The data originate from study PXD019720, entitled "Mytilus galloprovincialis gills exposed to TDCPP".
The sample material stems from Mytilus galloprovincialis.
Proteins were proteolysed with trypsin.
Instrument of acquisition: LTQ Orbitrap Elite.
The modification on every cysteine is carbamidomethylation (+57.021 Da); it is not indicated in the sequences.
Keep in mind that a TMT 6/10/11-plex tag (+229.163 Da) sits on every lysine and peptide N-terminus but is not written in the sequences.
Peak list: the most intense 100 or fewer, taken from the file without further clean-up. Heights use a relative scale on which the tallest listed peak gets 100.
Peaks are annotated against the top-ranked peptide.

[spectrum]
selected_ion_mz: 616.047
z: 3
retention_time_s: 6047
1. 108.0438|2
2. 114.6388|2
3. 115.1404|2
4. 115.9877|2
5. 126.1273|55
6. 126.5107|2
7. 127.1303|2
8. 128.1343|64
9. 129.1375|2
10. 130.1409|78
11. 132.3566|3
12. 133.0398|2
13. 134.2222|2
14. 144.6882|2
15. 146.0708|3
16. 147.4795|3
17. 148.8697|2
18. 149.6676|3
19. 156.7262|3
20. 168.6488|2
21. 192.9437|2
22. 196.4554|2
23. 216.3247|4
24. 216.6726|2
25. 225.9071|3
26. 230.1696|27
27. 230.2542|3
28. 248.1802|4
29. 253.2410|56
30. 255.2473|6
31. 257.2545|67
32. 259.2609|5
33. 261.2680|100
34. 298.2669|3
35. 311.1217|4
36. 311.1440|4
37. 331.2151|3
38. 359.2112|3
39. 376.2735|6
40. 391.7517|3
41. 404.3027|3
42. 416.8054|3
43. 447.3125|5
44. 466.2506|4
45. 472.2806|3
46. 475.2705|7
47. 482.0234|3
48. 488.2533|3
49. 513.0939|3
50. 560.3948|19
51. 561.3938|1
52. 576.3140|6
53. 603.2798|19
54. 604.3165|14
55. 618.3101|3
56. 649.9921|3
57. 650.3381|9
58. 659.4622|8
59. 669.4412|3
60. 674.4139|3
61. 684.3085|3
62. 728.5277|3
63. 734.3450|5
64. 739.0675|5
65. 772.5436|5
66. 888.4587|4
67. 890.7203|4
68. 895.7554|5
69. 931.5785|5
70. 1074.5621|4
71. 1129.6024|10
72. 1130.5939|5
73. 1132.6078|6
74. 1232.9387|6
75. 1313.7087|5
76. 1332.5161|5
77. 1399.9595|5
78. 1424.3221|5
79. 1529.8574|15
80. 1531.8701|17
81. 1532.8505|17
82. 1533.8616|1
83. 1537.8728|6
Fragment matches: {"376.2735": "y(1) +K", "447.3125": "y(2) +A", "560.3948": "y(3) +L", "659.4622": "y(4) +V", "772.5436": "y(5) +L", "359.2112": "b(1) +E", "488.2533": "b(2) +E", "603.2798": "b(3) +D", "331.2151": "a(1)", "230.1696": "intact tag", "126.1273": "reporter", "127.1303": "reporter", "128.1343": "reporter", "129.1375": "reporter", "130.1409": "reporter", "561.3938": "y(3) iso1"}
Putative peptide: EEDNKLVLAK
Assignment confidence: good, 90%
Modifications: only the fixed ones; Monoisotopic mass: 1845.1180 Da; Share of listed intensity explained: 37%; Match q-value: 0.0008; Precursor neutral mass: 1845.119 Da